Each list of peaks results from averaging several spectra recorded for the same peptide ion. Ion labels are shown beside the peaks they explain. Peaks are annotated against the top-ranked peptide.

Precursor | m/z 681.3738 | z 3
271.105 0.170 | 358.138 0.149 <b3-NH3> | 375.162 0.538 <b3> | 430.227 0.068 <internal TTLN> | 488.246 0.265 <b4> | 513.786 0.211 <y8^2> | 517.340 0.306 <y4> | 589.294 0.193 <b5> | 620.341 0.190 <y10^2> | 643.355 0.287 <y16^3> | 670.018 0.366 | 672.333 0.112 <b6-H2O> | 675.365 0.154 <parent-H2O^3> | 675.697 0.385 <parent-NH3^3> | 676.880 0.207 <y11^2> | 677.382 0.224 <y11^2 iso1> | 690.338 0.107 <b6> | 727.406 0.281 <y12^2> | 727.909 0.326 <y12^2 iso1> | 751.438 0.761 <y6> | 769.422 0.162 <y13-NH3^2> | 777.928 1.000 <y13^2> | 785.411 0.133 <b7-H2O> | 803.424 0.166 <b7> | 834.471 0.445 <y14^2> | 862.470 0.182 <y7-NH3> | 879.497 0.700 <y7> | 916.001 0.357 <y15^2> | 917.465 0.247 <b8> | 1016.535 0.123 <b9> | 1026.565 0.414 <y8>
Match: NPYITTLNVFQAYTLKR, firm
Mods: none
Molecular formula: C95H148N24O26
Explained intensity: 94%
Protein: Phosphoenolpyruvate carboxylase 1 (PEP1, P04711)
Protein positions: 895-911
Residues whose order the peaks leave open: A12-Y13, T14-R17

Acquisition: Sample: Zea mays. Fragment ions were generated by CID.